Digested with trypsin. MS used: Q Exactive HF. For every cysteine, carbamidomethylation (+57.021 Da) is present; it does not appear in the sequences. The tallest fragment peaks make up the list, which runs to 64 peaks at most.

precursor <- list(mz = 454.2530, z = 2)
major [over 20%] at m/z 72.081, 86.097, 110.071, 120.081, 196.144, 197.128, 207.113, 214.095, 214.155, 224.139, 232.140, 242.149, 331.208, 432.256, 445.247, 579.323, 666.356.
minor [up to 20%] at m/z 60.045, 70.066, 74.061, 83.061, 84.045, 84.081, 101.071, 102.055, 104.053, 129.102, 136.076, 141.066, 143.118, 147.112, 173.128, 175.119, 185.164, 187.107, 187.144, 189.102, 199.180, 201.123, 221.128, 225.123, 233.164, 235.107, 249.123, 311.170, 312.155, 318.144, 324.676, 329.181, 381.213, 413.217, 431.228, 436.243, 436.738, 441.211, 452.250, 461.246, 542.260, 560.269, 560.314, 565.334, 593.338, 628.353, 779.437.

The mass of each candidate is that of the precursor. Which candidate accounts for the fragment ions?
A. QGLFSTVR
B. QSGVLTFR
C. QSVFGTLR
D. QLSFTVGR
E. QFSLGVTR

D

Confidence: 99%
Fragment matches: immonium L/I at 86.097; precursor-H2O++ at 445.247; y4+ at 432.256; y6+ at 666.356; immonium F at 120.081; a2+ at 214.155; y2+ at 232.140; immonium V at 72.081; y3+ at 331.208; b2-H2O+ at 224.139; y5+ at 579.323; SF-CO internal at 207.113; b2+ at 242.149; b2-NH3+ at 225.123; y1+ at 175.119; a1+ at 101.071; immonium S at 60.045; immonium Q-NH3 at 84.045; b3-NH3+ at 312.155; y6-H2O++ at 324.676; SF internal at 235.107; b3-H2O+ at 311.170; FT internal at 249.123; LS internal at 201.123; b3+ at 329.181; LS-CO internal at 173.128; b5-NH3+ at 560.269; FT-CO internal at 221.128; immonium T at 74.061; y7+ at 779.437